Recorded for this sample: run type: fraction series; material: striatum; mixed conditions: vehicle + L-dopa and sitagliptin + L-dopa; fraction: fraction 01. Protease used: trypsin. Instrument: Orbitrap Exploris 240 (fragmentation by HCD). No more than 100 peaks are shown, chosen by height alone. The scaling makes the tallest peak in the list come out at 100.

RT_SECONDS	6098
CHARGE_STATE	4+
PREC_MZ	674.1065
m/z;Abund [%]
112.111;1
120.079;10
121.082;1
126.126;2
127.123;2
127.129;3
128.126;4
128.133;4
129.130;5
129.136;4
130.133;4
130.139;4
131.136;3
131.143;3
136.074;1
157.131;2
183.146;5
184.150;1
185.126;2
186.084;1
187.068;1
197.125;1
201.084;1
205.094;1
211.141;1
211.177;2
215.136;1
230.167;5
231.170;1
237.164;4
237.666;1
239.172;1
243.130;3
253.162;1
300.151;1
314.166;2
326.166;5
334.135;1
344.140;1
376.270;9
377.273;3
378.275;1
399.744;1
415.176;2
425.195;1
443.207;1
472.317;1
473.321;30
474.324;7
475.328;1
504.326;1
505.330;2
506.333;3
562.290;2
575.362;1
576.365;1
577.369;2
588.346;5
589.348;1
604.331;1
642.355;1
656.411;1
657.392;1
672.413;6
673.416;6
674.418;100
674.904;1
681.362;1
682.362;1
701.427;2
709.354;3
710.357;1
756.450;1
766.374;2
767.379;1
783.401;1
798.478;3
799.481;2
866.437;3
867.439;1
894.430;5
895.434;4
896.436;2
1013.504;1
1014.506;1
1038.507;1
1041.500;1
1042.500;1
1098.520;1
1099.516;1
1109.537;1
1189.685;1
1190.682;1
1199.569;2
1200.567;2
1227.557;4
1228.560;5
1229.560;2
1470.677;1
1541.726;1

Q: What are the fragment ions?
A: y2 473.32, imm(F) 120.08, y1 376.27, y2+i 474.32, y3 588.35, tag reporter 129.13, b7 894.43, b10+i 1228.56, intact tag 230.17, PID internal 326.17, LP-CO internal 183.15, tag reporter 128.13, tag reporter 130.14, b10 1227.56, tag reporter 130.13, b7+i 895.43, tag reporter 129.14, y2(2+) 237.16, tag reporter 128.13, y5 798.48, EI internal 243.13, tag reporter 127.13, y1+i 377.27, tag reporter 131.14, a7 866.44, b5 709.35, tag reporter 131.14, AI-CO internal 157.13, b6 766.37, y4 701.43, tag reporter 126.13, tag reporter 127.12, IEA internal 314.17, AI internal 185.13, a10+i 1200.57, b4 562.29, y5+i 799.48, b10+2i 1229.56, a10 1199.57, b7+2i 896.44, LP internal 211.14, GE internal 187.07, a7+i 867.44, FGE internal 334.14, b5+i 710.36, GEI internal 300.15, b9+i 1099.52, y3+i 589.35, y2(2+)+i 237.67, EA internal 201.08, b9 1098.52, EI-CO internal 215.14, y2+2i 475.33, imm(Y) 136.07, FG internal 205.09, b2-NH3 253.16, a8+i 1014.51, y1+2i 378.28, a5 681.36, y5(2+) 399.74, a8 1013.50, EIEA internal 443.21, intact tag+i 231.17, b6+i 767.38, GQ internal 186.08, imm(F)+i 121.08, b8 1041.50, a5+i 682.36, LP-CO internal+i 184.15

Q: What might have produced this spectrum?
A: {"IREYFGQFGEIEAIELPIDPK(+229.16)": "secure"}